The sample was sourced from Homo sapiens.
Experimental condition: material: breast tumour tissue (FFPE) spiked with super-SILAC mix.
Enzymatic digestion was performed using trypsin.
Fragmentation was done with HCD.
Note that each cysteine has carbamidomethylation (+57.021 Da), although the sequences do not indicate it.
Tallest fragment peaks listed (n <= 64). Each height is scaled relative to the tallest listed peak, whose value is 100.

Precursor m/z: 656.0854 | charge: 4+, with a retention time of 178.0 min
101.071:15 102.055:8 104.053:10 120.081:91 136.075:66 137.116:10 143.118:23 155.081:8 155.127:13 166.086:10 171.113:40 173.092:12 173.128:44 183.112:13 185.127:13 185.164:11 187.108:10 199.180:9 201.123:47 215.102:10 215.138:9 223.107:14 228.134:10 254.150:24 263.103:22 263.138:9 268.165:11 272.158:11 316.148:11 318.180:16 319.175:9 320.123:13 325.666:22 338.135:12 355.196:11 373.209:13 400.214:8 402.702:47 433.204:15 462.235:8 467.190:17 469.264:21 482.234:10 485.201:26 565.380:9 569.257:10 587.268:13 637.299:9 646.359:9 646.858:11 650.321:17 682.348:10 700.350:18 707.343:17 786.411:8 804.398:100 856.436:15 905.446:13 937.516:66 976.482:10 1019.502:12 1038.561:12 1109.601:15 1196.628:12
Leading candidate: VDGN[+0.9840]SLIVGYVIGTQQATPGPAYSGR (high, 90%)
Mods: deamidation on N4
Theoretical neutral mass: 2620.3133 Da
Error: -0.3 ppm
From protein: Cell adhesion molecule CEACAM6 (CEACAM6, P40199)
Organism: Homo sapiens
Interpreted peaks:
immonium Q	101.071
immonium Y	136.075
a2	187.108
b2	215.102
int. IGT-H2O	254.150
int. IGT	272.158
int. N[+0.9840]SL	316.148
y3	319.175
y6++	325.666
y8++	402.702
y4	482.234
b6-H2O	569.257
b6	587.268
y6	650.321
b7	700.350
y7	707.343
y8	804.398
b9	856.436
y9	905.446
y10	976.482
b10	1019.502